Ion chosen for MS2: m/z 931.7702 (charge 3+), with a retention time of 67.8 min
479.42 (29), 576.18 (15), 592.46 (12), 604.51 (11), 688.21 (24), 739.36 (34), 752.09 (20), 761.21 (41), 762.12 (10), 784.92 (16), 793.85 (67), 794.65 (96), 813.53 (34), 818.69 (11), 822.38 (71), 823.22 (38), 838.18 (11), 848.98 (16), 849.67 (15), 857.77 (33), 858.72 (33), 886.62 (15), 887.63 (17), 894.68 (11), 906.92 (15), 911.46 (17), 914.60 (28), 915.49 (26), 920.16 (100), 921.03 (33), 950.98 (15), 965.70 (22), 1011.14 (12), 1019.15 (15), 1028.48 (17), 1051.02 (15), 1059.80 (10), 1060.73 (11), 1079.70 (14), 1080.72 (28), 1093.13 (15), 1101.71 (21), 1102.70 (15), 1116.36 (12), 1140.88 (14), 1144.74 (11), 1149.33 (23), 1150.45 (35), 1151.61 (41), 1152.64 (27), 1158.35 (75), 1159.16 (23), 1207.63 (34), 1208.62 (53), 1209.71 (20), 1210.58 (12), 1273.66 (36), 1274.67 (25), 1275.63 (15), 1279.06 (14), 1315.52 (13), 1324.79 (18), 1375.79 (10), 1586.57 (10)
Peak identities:
479.42  y4
592.46  y5
604.51  b13 2+
739.36  y6
793.85  y14 2+
822.38  y15 2+
857.77  y16 2+
886.62  y7
894.68  b9
965.70  b10
1019.15  b21-H2O 2+
1059.80  y20 2+
1079.70  b11
1101.71  b22 2+
1116.36  y21 2+
1150.45  b12
1158.35  b23 2+
1207.63  b13
1375.79  y12
1586.57  y14
Top hit: HTGPGILSMANAGPNTN(deam)GSQ(deam)FFIC(cam)TAK (55%); HTGPGILSMANAGPN(deam)TN(deam)GSQFFIC(cam)TAK (30%); HTGPGILSMANAGPN(deam)TNGSQ(deam)FFIC(cam)TAK (5%)
The doubt is over which residue is modified.
Protein: Peptidyl-prolyl cis-trans isomerase A (Ppia, P17742)
Taxon: Mus musculus
Observed mass: 2792.289 Da

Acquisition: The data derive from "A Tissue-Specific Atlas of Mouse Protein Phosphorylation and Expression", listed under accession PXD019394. Sampled organism(s): Mus musculus. Sample details: run type: fraction series; material: brain; extract: whole proteome, in-gel tryptic digest; fraction: 11. Proteolysis: trypsin. The instrument in this experiment was LTQ Orbitrap; ions were fragmented by CID. Fragments were measured at unit resolution, so match them within 0.5 m/z.